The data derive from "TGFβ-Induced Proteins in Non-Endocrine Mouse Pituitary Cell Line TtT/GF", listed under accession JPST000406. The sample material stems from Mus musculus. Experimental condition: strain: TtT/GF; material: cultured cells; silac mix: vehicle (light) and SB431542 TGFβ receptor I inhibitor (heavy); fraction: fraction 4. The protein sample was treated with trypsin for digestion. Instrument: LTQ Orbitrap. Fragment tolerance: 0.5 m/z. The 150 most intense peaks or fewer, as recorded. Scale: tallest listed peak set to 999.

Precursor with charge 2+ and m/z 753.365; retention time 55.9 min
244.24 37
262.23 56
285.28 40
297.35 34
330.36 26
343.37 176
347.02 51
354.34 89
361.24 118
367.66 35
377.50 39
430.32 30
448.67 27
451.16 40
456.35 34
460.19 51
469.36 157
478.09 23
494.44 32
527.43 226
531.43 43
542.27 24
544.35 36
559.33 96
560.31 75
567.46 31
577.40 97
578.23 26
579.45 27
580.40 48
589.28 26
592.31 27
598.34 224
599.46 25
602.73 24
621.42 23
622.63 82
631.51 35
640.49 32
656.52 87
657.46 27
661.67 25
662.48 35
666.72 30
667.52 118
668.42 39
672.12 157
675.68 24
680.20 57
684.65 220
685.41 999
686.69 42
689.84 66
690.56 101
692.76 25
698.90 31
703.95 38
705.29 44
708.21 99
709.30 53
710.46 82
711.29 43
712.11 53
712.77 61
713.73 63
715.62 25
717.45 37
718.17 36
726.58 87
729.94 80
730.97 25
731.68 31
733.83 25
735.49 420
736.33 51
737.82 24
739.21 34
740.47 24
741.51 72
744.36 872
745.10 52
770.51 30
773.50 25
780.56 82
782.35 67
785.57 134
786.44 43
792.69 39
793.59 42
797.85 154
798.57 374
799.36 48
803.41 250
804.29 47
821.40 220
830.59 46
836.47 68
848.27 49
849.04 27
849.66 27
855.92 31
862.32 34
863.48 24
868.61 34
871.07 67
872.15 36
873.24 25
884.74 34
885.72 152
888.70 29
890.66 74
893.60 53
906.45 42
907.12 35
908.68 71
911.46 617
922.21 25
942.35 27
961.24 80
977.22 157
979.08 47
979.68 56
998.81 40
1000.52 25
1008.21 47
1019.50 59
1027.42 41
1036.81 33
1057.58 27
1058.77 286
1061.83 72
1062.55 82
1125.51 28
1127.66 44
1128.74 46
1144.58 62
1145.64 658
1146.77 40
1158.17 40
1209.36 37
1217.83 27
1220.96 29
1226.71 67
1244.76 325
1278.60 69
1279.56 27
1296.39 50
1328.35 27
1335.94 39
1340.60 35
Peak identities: 297.35 y(3) | 354.34 y(4) | 469.36 y(5) | 598.34 y(6) | 685.41 y(7) | 343.37 y(7)²⁺ | 798.57 y(8) | 911.46 y(9) | 1058.77 y(10) | 1145.64 y(11) | 1244.76 y(12) | 262.23 b(2) | 361.24 b(3) | 821.40 b(7) | 1127.66 y(11)-H2O | 1226.71 y(12)-H2O | 244.24 b(2)-H2O | 430.32 b(4)-H2O | 577.40 b(5)-H2O | 803.41 b(7)-H2O | 1278.60 b(12)-H2O | 744.36 parent-H2O²⁺ | 578.23 b(5)-H2O M+1 | 599.46 y(6) M+1 | 804.29 b(7)-H2O M+1 | 1146.77 y(11) M+1 | 1279.56 b(12)-H2O M+1
Candidates, best first:
1. C[Carbamidomethyl]TVSFLLSEDGSGK[Label:13C(6)] | high
Calculated mass: 1504.7175 Da; Organism: Mus musculus; Neutral mass: 1504.715 Da